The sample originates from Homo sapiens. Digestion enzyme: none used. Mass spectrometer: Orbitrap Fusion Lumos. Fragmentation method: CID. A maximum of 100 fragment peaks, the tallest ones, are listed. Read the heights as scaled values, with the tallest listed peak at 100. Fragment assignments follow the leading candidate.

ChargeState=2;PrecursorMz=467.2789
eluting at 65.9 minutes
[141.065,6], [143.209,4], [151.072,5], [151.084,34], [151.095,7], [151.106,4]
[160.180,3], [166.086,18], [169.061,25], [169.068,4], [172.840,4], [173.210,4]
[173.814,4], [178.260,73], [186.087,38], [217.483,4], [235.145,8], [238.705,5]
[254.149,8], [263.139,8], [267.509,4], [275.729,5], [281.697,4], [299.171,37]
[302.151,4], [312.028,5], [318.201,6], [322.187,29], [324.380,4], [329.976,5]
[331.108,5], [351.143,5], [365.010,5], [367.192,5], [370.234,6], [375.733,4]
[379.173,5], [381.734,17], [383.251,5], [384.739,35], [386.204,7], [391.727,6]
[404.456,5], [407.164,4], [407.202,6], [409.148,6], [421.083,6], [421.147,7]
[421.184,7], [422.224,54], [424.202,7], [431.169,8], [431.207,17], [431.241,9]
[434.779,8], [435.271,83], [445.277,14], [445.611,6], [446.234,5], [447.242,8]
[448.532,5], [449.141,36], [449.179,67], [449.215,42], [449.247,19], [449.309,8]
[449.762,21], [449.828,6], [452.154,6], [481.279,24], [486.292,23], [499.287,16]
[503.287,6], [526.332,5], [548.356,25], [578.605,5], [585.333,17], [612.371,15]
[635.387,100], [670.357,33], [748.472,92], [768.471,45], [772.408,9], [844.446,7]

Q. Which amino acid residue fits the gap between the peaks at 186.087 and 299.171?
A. The interval measures 113.084 and matches leucine or isoleucine (L/I), residue mass 113.084.

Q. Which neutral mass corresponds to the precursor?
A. It comes to 932.543 Da, via (m/z − 1.00728) × 2.

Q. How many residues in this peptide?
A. 8 residues long.

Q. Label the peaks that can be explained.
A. 166.086 [y1+]; 322.187 [y2+]; 435.271 [y3+]; 548.356 [y4+]; 635.387 [y5+]; 318.201 [y5++]; 748.472 [y6+]; 186.087 [b2+]; 299.171 [b3+]; 386.204 [b4+]; 499.287 [b5+]; 612.371 [b6+]; 768.471 [b7+]; 384.739 [b7++]; 169.061 [b2-NH3+]; 481.279 [b5-H2O+]; 375.733 [b7-H2O++]

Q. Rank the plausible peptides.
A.
1) GQISIIRF 0.99